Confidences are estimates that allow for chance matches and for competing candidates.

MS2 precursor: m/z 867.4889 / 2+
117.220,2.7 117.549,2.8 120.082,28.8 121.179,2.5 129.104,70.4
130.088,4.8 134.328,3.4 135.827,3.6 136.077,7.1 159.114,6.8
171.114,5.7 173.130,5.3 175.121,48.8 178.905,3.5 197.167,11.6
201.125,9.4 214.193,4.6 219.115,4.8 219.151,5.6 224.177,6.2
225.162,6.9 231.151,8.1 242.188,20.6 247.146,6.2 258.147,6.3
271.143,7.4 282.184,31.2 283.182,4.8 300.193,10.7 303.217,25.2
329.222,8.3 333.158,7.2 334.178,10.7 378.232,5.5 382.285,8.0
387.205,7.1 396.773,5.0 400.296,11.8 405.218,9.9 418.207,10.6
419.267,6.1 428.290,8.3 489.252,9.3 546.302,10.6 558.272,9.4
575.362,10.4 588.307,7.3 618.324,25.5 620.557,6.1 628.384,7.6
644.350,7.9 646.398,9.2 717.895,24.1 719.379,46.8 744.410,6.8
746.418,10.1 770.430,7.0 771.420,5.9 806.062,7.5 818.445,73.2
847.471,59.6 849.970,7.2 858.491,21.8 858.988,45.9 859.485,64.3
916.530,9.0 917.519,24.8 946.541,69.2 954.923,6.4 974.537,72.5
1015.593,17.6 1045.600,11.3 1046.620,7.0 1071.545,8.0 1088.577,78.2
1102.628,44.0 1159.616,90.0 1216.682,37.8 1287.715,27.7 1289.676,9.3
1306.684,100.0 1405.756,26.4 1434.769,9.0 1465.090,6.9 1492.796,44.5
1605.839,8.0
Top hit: KLSVFANGVVTSIQDR
Match probability: 99%
Molecular formula: C76H128N22O24
Calculated mass: 1732.9472 Da
Bonds covered: 12 of 15
Protein match: ADP-ribosylation factor GTPase-activating protein 3 (ARFGAP3, Q9NP61)
Position in protein: 498-513
Taxon: Homo sapiens
Neutral mass: 1732.963 Da
Order not fixed by the main ion series: K1-L2, S12-I13, Q14-D15
Identified fragments:
- imm(F), 120.082
- LS-CO internal, 173.130
- y1, 175.121
- LS internal, 201.125
- a2, 214.193
- FA internal, 219.115
- VF-CO internal, 219.151
- b2-H2O, 224.177
- b2-NH3, 225.162
- b2, 242.188
- VF internal, 247.146
- NGV internal, 271.143
- LSV-H2O internal, 282.184
- LSV internal, 300.193
- b3, 329.222
- FAN internal, 333.158
- SVF internal, 334.178
- a4, 400.296
- SVFA internal, 405.218
- y3, 418.207
- b4, 428.290
- b5, 575.362
- y5, 618.324
- b6-H2O, 628.384
- b6, 646.398
- y6, 719.379
- b15-H2O^2, 771.420
- y7, 818.445
- precursor-H2O^2, 858.491
- b9, 916.530
- y8, 917.519
- y9, 974.537
- b10, 1015.593
- y10-NH3, 1071.545
- y10, 1088.577
- y11, 1159.616
- y12-NH3, 1289.676
- y12, 1306.684
- y13, 1405.756
- y14, 1492.796

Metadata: Taxonomy: Homo sapiens. Fragmentation was carried out by HCD.